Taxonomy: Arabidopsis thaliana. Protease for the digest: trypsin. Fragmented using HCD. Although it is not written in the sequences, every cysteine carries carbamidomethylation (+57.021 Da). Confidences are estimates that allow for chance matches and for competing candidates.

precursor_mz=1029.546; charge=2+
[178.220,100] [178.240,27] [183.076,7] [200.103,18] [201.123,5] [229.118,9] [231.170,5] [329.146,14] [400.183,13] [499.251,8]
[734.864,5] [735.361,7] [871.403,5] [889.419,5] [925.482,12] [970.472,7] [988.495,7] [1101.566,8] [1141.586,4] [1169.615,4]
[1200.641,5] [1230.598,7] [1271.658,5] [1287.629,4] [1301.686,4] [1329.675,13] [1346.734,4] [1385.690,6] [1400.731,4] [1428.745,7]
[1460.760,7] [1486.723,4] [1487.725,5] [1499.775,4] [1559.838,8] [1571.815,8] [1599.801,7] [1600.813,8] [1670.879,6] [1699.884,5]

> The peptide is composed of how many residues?
19 residues long.

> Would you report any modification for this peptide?
No, nothing to report.

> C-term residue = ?
That is leucine or isoleucine (L/I).

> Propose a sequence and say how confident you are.
* AQEAVVNGRPFSETLVEVL (secure)

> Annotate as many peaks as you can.
231.170 [y2], 1346.734 [y12], 1460.760 [y13], 1559.838 [y14], 200.103 [b2], 329.146 [b3], 400.183 [b4], 499.251 [b5], 925.482 [b9], 1169.615 [b11], 1385.690 [b13], 1486.723 [b14], 1599.801 [b15], 183.076 [b2-NH3], 734.864 [b14-H2O++], 735.361 [b14-NH3++], 1571.815 [a15], 1487.725 [b14 M+1], 1600.813 [b15 M+1]